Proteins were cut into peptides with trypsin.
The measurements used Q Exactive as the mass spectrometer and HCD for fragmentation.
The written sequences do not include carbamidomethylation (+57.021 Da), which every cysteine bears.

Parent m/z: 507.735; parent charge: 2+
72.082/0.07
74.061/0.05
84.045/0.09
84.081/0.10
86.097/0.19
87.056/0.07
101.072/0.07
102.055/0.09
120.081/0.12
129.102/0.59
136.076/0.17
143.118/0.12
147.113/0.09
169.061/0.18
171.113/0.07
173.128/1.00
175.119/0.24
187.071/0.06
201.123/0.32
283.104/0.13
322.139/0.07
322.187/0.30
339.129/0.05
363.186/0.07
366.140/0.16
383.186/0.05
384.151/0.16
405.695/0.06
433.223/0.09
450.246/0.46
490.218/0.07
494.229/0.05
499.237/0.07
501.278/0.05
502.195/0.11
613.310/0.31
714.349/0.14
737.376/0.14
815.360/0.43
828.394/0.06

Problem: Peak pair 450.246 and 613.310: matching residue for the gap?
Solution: Subtraction gives 163.064, which matches the residue mass of tyrosine (Y) (163.063).

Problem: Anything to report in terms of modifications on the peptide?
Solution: None to report.

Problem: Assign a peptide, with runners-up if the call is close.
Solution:
  EGNTYQFR: 99%

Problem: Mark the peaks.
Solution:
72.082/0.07 ?
74.061/0.05 imm. T
84.045/0.09 imm. E-H2O
84.081/0.10 ?
86.097/0.19 ?
87.056/0.07 imm. N
101.072/0.07 imm. Q
102.055/0.09 a1
120.081/0.12 imm. F
129.102/0.59 ?
136.076/0.17 imm. Y
143.118/0.12 ?
147.113/0.09 ?
169.061/0.18 b2-H2O
171.113/0.07 ?
173.128/1.00 ?
175.119/0.24 y1
187.071/0.06 b2
201.123/0.32 ?
283.104/0.13 b3-H2O
322.139/0.07 ?
322.187/0.30 y2
339.129/0.05 ?
363.186/0.07 ?
366.140/0.16 ?
383.186/0.05 ?
384.151/0.16 b4-H2O
405.695/0.06 y6-H2O^2
433.223/0.09 y3-NH3
450.246/0.46 y3
490.218/0.07 ?
494.229/0.05 ?
499.237/0.07 ?
501.278/0.05 ?
502.195/0.11 ?
613.310/0.31 y4
714.349/0.14 ?
737.376/0.14 ?
815.360/0.43 ?
828.394/0.06 y6